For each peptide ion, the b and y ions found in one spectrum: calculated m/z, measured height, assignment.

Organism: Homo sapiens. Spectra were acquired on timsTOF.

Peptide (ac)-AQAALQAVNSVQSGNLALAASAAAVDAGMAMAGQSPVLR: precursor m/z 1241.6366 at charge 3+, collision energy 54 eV
[
313.151 [92] (b3)
384.188 [53] (b4)
484.324 [46] (y4)
571.356 [64] (y5)
625.330 [39] (b6)
696.367 [31] (b7)
699.415 [27] (y6)
751.876 [100] (y15^2)
756.436 [56] (y7)
795.436 [26] (b8)
827.473 [23] (y8)
909.479 [22] (b9)
958.514 [67] (y9)
1029.527 [51] (y22^2)
1029.551 [36] (y10)
1407.715 [16] (y30^2)
]

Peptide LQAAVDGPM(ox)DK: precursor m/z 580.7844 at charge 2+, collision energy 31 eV
[
242.150 [23] (b2)
262.140 [30] (y2)
313.187 [12] (b3)
384.224 [12] (b4)
409.175 [27] (y3)
483.293 [13] (b5)
506.228 [12] (y4)
563.249 [100] (y5)
678.276 [25] (y6)
752.394 [12] (b8)
777.345 [24] (y7)
848.382 [41] (y8)
899.429 [14] (b9)
919.419 [76] (y9)
1014.456 [9] (b10)
1047.478 [17] (y10)
]

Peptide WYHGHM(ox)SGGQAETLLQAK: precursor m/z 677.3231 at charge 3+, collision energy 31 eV
[
459.293 [98] (y4)
487.209 [42] (b3)
515.203 [93] (b9^2)
544.230 [33] (b4)
579.233 [92] (b10^2)
614.751 [30] (b11^2)
673.424 [43] (y6)
679.273 [100] (b12^2)
743.870 [63] (y14^2)
772.380 [34] (y15^2)
802.467 [28] (y7)
828.325 [52] (b6)
840.910 [78] (y16^2)
873.504 [85] (y8)
922.441 [91] (y17^2)
1029.400 [28] (b9)
1058.584 [26] (y10)
1115.605 [49] (y11)
1228.495 [50] (b11)
]

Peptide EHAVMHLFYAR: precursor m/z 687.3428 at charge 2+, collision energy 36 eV
[
267.109 [74] (b2)
338.146 [57] (b3)
556.288 [46] (y4)
568.255 [62] (b5)
705.314 [55] (b6)
806.431 [100] (y6)
937.471 [25] (y7)
1036.540 [21] (y8)
1107.577 [20] (y9)
]

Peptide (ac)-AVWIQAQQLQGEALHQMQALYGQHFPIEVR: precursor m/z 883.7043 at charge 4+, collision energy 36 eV
[
274.187 [81] (y2)
399.203 [49] (b3)
512.287 [94] (b4)
513.280 [64] (y8^2)
613.367 [46] (y5)
679.864 [81] (y11^2)
711.382 [38] (b6)
1162.584 [100] (y20^2)
1226.613 [33] (y21^2)
1245.637 [28] (y10)
]

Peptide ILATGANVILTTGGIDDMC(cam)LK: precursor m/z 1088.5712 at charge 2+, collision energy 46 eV
[
227.175 [5] (b2)
260.197 [13] (y2)
298.213 [6] (b3)
399.260 [11] (b4)
420.228 [16] (y3)
456.282 [3] (b5)
527.319 [20] (b6)
551.268 [6] (y4)
641.362 [24] (b7)
666.295 [19] (y5)
740.430 [100] (b8)
781.322 [17] (y6)
853.514 [51] (b9)
894.406 [11] (y7)
951.427 [21] (y8)
966.598 [37] (b10)
1008.449 [33] (y9)
1067.646 [24] (b11)
1109.497 [29] (y10)
1168.694 [10] (b12)
1210.544 [17] (y11)
1225.715 [7] (b13)
1282.737 [8] (b14)
1323.628 [22] (y12)
1395.821 [7] (b15)
1436.712 [8] (y13)
1510.848 [3] (b16)
1535.781 [4] (y14)
1649.824 [3] (y15)
]

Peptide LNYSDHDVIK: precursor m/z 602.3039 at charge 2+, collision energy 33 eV
[
228.134 [66] (b2)
359.265 [12] (y3)
391.198 [11] (b3)
474.292 [29] (y4)
593.257 [18] (b5)
611.351 [26] (y5)
726.378 [16] (y6)
730.315 [29] (b6)
813.410 [29] (y7)
845.342 [18] (b7)
944.411 [28] (b8)
976.473 [100] (y8)
1057.495 [24] (b9)
1090.516 [39] (y9)
]